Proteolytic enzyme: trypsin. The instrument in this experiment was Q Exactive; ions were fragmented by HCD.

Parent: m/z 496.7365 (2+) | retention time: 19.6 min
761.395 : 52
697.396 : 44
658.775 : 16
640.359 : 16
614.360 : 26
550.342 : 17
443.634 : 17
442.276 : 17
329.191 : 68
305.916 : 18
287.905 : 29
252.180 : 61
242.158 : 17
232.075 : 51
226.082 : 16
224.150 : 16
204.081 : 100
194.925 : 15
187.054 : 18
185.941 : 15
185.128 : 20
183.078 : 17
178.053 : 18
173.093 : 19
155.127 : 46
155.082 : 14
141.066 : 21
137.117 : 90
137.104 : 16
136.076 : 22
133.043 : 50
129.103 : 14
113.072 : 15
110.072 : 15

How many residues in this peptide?
Residues: 9.

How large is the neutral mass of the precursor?
991.458 Da = 2 × (m/z − 1.00728).

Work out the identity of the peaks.
y1 at 155.127; y2 at 242.158; y3 at 329.191; y4 at 442.276; y6 at 614.360; y7 at 761.395; b2 at 232.075; y1-H2O at 137.117; y2-H2O at 224.150; y7-CH4SO at 697.396; a1 at 133.043; a2 at 204.081; int. TA-H2O at 155.082; int. TA at 173.093; int. AL at 185.128

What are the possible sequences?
{"C(+57.02)AM(+15.99)TALSSK(+8.01)": "99%"}